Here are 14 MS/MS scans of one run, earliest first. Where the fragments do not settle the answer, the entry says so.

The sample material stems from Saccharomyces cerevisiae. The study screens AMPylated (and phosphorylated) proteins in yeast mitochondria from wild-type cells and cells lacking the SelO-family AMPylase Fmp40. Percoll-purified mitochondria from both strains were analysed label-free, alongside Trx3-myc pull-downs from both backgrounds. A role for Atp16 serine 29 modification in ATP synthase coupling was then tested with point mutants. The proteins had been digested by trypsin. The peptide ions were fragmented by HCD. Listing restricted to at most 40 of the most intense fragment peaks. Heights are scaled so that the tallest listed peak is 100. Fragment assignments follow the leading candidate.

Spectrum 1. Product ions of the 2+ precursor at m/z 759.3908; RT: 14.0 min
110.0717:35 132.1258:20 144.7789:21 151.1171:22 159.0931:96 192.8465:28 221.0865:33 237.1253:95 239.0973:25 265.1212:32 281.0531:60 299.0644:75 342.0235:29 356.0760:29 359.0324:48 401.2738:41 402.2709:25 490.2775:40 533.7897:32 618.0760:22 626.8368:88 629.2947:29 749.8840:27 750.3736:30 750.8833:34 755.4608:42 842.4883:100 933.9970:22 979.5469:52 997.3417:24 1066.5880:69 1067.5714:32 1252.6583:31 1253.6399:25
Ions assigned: 755.46 = y7; 842.49 = y8; 979.55 = y9; 490.28 = y9 2+; 1066.59 = y10; 533.79 = y10 2+; 1252.66 = y11; 626.84 = y11 2+; 265.12 = b2; 629.29 = b11 2+; 237.13 = a2; 749.88 = precursor-H2O 2+; 750.37 = precursor-NH3 2+; 110.07 = immonium H; 159.09 = immonium W
Proposed peptides:
#1 TYWSHSGRPGQLK at M+1 [near certain, 99%]

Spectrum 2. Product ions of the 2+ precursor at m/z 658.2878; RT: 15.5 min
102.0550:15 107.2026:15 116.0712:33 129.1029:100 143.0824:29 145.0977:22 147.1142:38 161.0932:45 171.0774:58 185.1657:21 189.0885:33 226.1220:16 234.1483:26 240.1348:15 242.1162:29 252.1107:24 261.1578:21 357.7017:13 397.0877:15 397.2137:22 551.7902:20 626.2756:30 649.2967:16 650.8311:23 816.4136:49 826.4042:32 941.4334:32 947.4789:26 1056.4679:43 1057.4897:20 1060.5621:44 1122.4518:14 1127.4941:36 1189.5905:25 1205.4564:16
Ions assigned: 147.11 = y1; 397.21 = y3; 626.28 = y5; 826.40 = y7; 941.43 = y8; 1056.47 = y9; 1127.49 = y10; 189.09 = b2; 129.10 = y1-H2O; 171.08 = b2-H2O; 242.12 = b3-H2O; 161.09 = a2; 649.30 = precursor-H2O 2+
Proposed peptides:
#1 STADDSLNN[+0.9840]SYK [likely, 70%]
#2 STADDSLN[+0.9840]NSYK [long shot, 30%]
The site of the modification is ambiguous.

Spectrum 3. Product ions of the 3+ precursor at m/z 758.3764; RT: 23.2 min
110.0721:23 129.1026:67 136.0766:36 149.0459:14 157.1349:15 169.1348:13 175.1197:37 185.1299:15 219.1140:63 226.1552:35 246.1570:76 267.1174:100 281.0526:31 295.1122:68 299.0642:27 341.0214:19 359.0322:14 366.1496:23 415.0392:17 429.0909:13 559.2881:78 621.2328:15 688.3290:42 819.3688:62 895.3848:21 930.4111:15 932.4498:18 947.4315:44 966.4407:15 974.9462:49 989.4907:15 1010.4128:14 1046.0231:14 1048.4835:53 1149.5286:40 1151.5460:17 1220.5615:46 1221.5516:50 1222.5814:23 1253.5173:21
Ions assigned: 175.12 = y1; 895.38 = y8; 1010.41 = y9; 974.95 = y17 2+; 966.44 = y17-NH3 2+; 169.13 = a2
Proposed peptides:
#1 VPKPLEDLKNEDSTSNSEDR [toss-up, 55%]
#2 none of these [toss-up, 45%]

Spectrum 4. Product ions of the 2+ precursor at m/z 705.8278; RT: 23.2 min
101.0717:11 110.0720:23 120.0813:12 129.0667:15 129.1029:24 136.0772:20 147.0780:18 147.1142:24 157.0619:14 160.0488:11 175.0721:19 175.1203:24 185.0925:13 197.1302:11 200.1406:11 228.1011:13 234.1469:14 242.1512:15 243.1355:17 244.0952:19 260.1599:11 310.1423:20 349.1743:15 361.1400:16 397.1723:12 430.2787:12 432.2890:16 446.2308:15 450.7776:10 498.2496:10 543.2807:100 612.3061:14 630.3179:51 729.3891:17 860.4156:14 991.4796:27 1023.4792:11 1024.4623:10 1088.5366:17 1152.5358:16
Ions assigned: 147.11 = y1; 234.15 = y2; 349.17 = y3; 446.23 = y4; 543.28 = y5; 630.32 = y6; 729.39 = y7; 991.48 = y9; 175.07 = b2; 129.10 = y1-H2O; 612.31 = y6-H2O; 157.06 = b2-H2O; 244.10 = b3-H2O; 147.08 = a2; 185.09 = int(SP); 310.14 = int(PPN[+0.9840]); 361.14 = int(SSAD); 397.17 = int(SPPN[+0.9840]); 120.08 = immonium F
Proposed peptides:
#1 SSSSADFVSPPN[+0.9840]SK [near certain, 98%]

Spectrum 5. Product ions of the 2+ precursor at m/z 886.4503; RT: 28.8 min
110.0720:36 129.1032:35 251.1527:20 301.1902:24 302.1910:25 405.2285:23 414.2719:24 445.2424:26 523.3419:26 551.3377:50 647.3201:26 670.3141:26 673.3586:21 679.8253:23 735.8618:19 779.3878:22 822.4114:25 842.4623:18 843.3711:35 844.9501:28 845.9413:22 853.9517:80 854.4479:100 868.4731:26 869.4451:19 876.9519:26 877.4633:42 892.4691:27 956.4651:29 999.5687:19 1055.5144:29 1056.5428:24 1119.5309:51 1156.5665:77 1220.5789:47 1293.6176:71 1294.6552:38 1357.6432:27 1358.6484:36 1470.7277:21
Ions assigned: 843.37 = y7; 956.47 = y8; 1119.53 = y9; 1220.58 = y10; 1357.64 = y11; 1470.73 = y12; 735.86 = y12 2+; 301.19 = b3; 414.27 = b4; 551.34 = b5; 999.57 = b9; 405.23 = y3-CH4SO; 892.47 = y8-CH4SO; 670.31 = y11-H2O 2+; 523.34 = a5; 876.95 = precursor-H2O 2+; 110.07 = immonium H; 1358.65 = y11 13C
Proposed peptides:
#1 KATIHTYLATSDM[+15.9949]FR at M+1 [near certain, 99%]

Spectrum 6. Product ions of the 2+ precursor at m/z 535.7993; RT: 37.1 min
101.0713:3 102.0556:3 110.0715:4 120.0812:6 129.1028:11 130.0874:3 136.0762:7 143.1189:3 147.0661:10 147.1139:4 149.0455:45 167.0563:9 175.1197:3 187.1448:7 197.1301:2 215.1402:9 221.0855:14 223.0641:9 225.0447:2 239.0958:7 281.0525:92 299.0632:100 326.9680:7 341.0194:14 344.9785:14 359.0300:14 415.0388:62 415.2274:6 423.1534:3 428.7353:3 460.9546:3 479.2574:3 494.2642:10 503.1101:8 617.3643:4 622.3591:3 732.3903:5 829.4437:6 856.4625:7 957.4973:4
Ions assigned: 147.11 = y1; 494.26 = y4; 622.36 = y5; 856.46 = y7; 428.74 = y7 2+; 479.26 = y8 2+; 215.14 = b2; 129.10 = y1-H2O; 130.09 = y1-NH3; 197.13 = b2-H2O; 187.14 = a2; 120.08 = immonium F; 136.08 = immonium Y
Proposed peptides:
#1 ITSFKPYSK [very likely, 90%]

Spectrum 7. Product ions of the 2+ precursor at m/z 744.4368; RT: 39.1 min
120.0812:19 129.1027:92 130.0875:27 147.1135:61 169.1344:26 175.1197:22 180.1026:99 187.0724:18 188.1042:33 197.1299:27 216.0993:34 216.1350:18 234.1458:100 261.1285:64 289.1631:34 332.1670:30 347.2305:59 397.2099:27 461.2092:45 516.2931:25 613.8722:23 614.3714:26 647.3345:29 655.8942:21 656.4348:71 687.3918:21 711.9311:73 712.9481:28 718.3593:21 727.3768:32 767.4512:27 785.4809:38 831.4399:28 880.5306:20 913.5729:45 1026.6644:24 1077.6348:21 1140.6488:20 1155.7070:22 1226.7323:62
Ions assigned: 147.11 = y1; 234.15 = y2; 347.23 = y3; 656.43 = y6; 785.48 = y7; 913.57 = y8; 1026.66 = y9; 1155.71 = y10; 1226.73 = y11; 613.87 = y11 2+; 687.39 = y12 2+; 261.13 = b2; 332.17 = b3; 461.21 = b4; 831.44 = b7; 1140.65 = b10; 129.10 = y1-H2O; 130.09 = y1-NH3; 216.14 = y2-H2O; 197.13 = b2-CH4SO; 397.21 = b4-CH4SO; 711.93 = precursor-CH4SO 2+; 614.37 = y11 2+ 13C
Proposed peptides:
#1 IM[+15.9949]AELKEPLVLSK at M+1 [near certain, 99%]

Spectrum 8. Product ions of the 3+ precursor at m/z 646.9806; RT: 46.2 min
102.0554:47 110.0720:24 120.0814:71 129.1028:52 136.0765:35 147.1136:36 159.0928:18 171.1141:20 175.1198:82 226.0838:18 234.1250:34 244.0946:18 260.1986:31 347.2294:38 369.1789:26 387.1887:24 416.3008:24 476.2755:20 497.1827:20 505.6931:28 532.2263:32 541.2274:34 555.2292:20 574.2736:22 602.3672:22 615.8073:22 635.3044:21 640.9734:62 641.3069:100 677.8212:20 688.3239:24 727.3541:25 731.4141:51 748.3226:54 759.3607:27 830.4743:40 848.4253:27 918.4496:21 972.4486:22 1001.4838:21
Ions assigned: 175.12 = y1; 416.30 = y3; 602.37 = y5; 731.41 = y6; 830.47 = y7; 677.82 = y12 2+; 727.35 = y13 2+; 848.43 = y15 2+; 244.09 = b2; 226.08 = b2-H2O; 102.06 = a1; 640.97 = precursor-H2O 3+; 641.31 = precursor-NH3 3+
Proposed peptides:
#1 ENLEVSGENVVEADLKR + a potassium ion in place of a proton (+37.956 Da) (site open) [very likely, 90%]

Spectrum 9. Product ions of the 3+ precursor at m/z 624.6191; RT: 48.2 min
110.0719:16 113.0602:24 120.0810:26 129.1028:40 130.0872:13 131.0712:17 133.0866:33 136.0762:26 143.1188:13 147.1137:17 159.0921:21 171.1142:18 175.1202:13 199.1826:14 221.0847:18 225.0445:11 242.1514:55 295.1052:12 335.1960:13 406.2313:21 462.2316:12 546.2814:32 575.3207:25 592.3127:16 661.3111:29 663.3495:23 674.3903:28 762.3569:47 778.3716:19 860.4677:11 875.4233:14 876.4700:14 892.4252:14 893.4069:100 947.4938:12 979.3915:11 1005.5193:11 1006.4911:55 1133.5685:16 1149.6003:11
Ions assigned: 175.12 = y1; 546.28 = y4; 661.31 = y5; 762.36 = y6; 979.39 = b9-H2O; 110.07 = immonium H; 159.09 = immonium W
Proposed peptides:
#1 LDHWDGN[+0.9840]GTLTDWQGR [very likely, 85%]
#2 none of these [long shot, 15%]

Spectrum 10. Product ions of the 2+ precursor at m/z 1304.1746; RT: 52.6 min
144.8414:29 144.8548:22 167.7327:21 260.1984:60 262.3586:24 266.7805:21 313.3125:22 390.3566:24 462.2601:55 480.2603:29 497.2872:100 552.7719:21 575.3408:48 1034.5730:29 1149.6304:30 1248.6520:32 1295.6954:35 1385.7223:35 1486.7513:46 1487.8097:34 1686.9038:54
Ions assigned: 260.20 = y2; 462.26 = y4; 575.34 = y5; 1034.57 = y10; 1248.65 = y12; 1385.72 = y13; 1486.75 = y14; 1686.90 = y16
Proposed peptides:
#1 LSQNSYGAVTVTHVDTSTAVLSDLK at M+1 [very likely, 85%]
#2 none of these [long shot, 15%]

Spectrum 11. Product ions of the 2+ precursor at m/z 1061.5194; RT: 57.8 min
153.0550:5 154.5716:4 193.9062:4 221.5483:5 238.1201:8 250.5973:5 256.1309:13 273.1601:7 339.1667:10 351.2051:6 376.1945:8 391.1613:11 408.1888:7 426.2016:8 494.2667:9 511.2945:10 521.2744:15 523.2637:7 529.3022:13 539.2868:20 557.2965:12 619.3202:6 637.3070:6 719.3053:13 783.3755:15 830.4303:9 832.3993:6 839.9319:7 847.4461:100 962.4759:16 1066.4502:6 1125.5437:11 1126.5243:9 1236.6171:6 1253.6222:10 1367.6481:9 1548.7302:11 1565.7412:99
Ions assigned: 376.19 = y3; 523.26 = y4; 637.31 = y5; 847.45 = y7; 962.48 = y8; 1125.54 = y9; 1367.65 = y11; 1565.74 = y13; 783.38 = y13 2+; 557.30 = b6; 830.43 = y7-NH3; 1548.73 = y13-NH3; 426.20 = b5-H2O; 539.29 = b6-H2O; 529.30 = a6; 238.12 = int(TGP-H2O); 256.13 = int(TGP); 719.31 = int(PTNQYD)
Proposed peptides:
#1 STGPTLPTNQYDPLNFSNR [very likely, 90%]

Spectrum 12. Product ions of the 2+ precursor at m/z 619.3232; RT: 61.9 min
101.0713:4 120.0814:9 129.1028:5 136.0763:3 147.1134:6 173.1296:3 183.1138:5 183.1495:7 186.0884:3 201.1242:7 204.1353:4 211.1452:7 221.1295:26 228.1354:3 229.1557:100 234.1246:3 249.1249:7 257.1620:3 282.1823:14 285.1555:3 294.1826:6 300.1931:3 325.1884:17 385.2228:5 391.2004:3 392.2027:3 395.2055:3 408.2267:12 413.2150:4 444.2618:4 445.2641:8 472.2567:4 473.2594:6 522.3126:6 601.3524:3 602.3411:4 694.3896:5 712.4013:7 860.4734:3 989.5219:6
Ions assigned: 147.11 = y1; 204.14 = y2; 860.47 = y8; 989.52 = y9; 249.12 = b2; 129.10 = y1-H2O; 300.19 = y3-NH3; 221.13 = a2; 120.08 = immonium F
Proposed peptides:
#1 TFEDSLDLLGK [likely, 70%]
#2 none of these [long shot, 30%]

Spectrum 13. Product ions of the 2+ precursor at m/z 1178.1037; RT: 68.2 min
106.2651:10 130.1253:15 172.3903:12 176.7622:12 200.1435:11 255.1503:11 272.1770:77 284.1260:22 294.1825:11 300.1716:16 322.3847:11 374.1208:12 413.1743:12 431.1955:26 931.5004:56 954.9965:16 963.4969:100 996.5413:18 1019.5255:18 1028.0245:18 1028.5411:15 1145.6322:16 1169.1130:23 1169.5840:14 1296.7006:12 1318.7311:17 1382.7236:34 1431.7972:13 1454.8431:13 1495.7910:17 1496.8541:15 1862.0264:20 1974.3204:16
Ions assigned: 294.18 = y2; 1382.72 = y12; 1495.79 = y13; 963.50 = y17 2+; 1028.02 = y18 2+; 300.17 = b2; 1431.80 = y13-CH4SO; 931.50 = y17-CH4SO 2+; 955.00 = y17-NH3 2+; 272.18 = a2; 284.13 = int(EPG); 431.20 = int(PGEF)
Proposed peptides:
#1 WIEPGEFLSSNVTSM[+15.9949]RPIFK at M+1 [very likely, 90%]

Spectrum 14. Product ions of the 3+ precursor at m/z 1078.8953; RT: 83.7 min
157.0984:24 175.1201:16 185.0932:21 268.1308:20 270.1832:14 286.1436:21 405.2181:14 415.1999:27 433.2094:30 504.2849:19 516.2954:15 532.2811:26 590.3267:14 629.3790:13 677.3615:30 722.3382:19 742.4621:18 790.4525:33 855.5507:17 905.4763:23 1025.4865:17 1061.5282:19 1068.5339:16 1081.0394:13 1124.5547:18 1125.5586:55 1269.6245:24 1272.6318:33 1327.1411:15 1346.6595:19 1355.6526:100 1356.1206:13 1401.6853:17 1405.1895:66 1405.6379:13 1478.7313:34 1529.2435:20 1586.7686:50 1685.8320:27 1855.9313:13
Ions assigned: 175.12 = y1; 516.30 = y4; 629.38 = y5; 742.46 = y6; 855.55 = y7; 270.18 = b3; 1025.49 = b19-H2O 2+
Proposed peptides:
#1 GIVFMN[+0.9840]GHVEPDTNVNVQDAQLLLLNVQR [long shot, 35%]
#2 GIVFMNGHVEPDTNVN[+0.9840]VQDAQLLLLNVQR [long shot, 10%]
#3 GIVFMNGHVEPDTN[+0.9840]VNVQDAQLLLLNVQR [long shot, 10%]
#4 none of these [toss-up, 45%]